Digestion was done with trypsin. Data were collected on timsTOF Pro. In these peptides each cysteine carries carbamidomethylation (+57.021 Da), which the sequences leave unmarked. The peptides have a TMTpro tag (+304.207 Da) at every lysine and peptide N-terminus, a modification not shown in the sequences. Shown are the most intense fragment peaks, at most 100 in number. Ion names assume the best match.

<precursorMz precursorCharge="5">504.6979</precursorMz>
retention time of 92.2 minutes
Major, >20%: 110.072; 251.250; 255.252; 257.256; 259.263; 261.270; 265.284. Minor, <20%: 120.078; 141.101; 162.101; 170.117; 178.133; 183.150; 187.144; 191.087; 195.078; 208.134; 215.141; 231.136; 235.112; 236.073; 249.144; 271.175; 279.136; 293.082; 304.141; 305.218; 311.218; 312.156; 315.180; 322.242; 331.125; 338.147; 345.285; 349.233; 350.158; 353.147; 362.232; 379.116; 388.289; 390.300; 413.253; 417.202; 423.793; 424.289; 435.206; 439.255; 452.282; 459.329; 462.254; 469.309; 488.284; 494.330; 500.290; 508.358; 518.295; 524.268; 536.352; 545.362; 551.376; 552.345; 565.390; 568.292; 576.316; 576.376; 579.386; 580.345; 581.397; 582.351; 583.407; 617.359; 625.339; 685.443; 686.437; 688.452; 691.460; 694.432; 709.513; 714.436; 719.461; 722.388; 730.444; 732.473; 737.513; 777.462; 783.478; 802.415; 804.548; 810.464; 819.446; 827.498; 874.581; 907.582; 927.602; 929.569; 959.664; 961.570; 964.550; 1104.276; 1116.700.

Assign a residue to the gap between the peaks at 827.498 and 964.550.
For a gap of 137.052, the match is histidine (H), with residue mass 137.059.

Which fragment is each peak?
110.072 = imm H, 271.175 = y2-NH3, 439.255 = int. PIVE, 494.330 = b3++, 518.295 = y4, 617.359 = y5, 709.513 = a1, 730.444 = y6, 737.513 = b1, 810.464 = y7-NH3, 827.498 = y7, 874.581 = b2, 959.664 = a3, 964.550 = y8, 1116.700 = b4

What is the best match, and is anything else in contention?
1. KHLEINPDHPIVETLR: 99%
Another precursor seems to contribute: FQIPPHAELR, 3+, precursor 504.63. Ions: 488.284 = y4, 625.339 = y5, 722.388 = y6, 819.446 = y7